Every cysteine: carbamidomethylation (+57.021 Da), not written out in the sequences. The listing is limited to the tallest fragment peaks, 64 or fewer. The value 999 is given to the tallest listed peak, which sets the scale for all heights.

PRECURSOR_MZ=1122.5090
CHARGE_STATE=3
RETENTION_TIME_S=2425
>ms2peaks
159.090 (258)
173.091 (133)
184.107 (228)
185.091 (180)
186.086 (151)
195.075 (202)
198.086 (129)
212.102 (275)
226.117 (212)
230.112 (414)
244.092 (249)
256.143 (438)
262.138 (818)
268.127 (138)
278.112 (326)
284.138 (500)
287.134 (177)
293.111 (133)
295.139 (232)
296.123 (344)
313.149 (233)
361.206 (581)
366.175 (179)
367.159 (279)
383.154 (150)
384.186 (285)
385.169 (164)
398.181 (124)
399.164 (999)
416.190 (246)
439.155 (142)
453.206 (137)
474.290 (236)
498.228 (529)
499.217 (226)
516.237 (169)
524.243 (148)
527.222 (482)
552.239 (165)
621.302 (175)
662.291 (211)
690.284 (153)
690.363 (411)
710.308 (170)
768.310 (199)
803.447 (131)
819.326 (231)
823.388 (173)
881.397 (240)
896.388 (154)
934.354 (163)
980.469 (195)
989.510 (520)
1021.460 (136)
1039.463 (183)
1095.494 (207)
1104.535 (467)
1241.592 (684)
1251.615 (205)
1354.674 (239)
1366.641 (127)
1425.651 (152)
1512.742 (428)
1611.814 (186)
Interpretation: QTTANPWDQYEDSFAVGTIHN[Deamidated]GEISEIVDK (confidence 90%)
Molecular formula: C147H217N37O54; Calculated monoisotopic mass: 3364.5372 Da; Precursor mass error: -9.5 ppm; Share of listed intensity explained: 69%; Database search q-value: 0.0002; Protein's organism: Flavobacterium johnsoniae
Ion assignments: 262.14 y2+; 361.21 y3+; 474.29 y4+; 690.36 y6+; 803.45 y7+; 989.51 y9+; 1104.54 y10+; 1241.59 y11+; 621.30 y11++; 1354.67 y12+; 1512.74 y14+; 1611.81 y15+; 1425.65 y25++; 230.11 b2+; 516.24 b5+; 212.10 b2-H2O+; 313.15 b3-H2O+; 384.19 b4-H2O+; 385.17 b4-NH3+; 498.23 b5-H2O+; 499.22 b5-NH3+; 896.39 b8-H2O+; 173.09 int(TA); 186.09 int(AN); 244.09 int(DQ); 256.14 int(PW-CO); 284.14 int(PW); 287.13 int(TAN); 293.11 int(YE); 366.18 int(IHN[Deamidated]); 398.18 int(NPW); 399.16 int(PWD); 439.16 int(HN[Deamidated]GE); 527.22 int(PWDQ); 690.28 int(PWDQY); 819.33 int(PWDQYE); 159.09 Imm-W

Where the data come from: The biological material was derived from Flavobacterium johnsoniae UW101. Digestion of the proteins employed trypsin. The instrument used was Orbitrap Fusion Lumos.